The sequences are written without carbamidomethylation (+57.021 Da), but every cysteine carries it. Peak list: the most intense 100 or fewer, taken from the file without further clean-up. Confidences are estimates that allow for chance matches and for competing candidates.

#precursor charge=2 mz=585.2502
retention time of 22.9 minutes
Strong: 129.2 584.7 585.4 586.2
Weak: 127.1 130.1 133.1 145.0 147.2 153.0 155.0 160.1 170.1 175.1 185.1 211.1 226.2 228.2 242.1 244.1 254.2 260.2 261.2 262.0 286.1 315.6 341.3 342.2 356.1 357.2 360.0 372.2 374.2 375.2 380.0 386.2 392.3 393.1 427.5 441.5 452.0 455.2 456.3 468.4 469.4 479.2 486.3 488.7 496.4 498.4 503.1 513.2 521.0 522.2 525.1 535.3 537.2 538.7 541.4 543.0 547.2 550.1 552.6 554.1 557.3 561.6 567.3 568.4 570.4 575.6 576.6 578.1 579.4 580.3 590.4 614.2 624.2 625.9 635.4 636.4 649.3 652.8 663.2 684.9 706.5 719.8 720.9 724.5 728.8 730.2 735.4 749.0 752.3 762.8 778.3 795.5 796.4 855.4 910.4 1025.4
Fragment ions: b2-H2O 127.1 | y1 133.1 | b2 145.0 | b3-H2O 242.1 | y2-NH3 244.1 | b3 260.2 | y2 261.2 | y3 374.2 | y6 635.4 | y7 795.5 | y8 910.4 | y9 1025.4
Putative IDs:
  GSDDCGGFLKN 99%
Mods: only the fixed ones; Monoisotopic mass: 1168.4819 Da; Error: +3.4 ppm; Matched intensity: 13%; Bonds covered: 7 of 10; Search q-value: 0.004; Peptide ends: one end was not made by the enzyme

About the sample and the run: Origin (species): Sus scrofa domesticus. Sample details: strain: Duroc; material: seminal plasma extracellular vesicles; method: nano-LC C18, Orbitrap Fusion Lumos, positive mode, data-dependent acquisition. Digestion enzyme: trypsin. Precursor fragmentation: HCD. Fragment masses are of low resolution, good to about 0.5 m/z.